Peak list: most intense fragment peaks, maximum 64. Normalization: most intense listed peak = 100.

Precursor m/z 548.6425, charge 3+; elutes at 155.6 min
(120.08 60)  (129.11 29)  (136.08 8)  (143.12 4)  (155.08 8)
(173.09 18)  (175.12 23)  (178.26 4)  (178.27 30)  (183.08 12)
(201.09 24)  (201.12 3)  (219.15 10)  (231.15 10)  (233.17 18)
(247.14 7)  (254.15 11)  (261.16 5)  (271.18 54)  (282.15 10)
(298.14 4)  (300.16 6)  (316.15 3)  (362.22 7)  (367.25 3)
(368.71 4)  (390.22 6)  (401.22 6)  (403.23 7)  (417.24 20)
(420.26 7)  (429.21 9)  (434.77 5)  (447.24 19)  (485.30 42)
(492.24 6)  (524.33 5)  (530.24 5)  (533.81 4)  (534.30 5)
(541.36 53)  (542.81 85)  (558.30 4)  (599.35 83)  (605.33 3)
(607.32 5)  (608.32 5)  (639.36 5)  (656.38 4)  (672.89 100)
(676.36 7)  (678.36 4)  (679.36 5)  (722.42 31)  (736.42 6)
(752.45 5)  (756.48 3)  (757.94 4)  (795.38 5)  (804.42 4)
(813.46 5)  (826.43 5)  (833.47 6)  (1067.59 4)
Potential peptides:
1. EAVFIDTVLDPLRR (prob. 99%)
Matched intensity: 73%
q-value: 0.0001
Protein match: Dihydroorotase (pyrC, Q2KCZ6)
Protein positions: 150-163
Species: Rhizobium etli
Peaks accounted for: y1+ +R (175.12) | y4+ +PLR (541.36) | y4++ (271.18) | y5+ +D (656.38) | y7++ +VL (434.77) | y8++ +T (485.30) | y9++ +D (542.81) | y10++ +I (599.35) | y11++ +F (672.89) | y12++ +V (722.42) | y13++ +A (757.94) | b2+ +EA (201.09) | b3+ +V (300.16) | y4-NH3+ (524.33) | y5-NH3+ (639.36) | y6-NH3+ (752.45) | y9-NH3+ (1067.59) | y9-H2O++ (533.81) | y9-NH3++ (534.30) | b2-H2O+ (183.08) | b3-H2O+ (282.15) | b4-H2O+ (429.21) | a2+ (173.09) | internal TV (201.12) | internal VF-CO (219.15) | internal FI-CO (233.17) | internal VF (247.14) | internal FI (261.16) | internal DTV-H2O (298.14) | internal DTV (316.15) | internal PLR (367.25) | F immonium (120.08)

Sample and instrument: Species: Rhizobium etli CFN 42. Sample conditions: strain: CFN42; material: free-living cells; setting: free-living culture; time: 6 h growth; medium: minimal medium with ammonium chloride and succinate. Protease used: trypsin. The mass spectrometer used was LTQ, with HCD as the fragmentation method.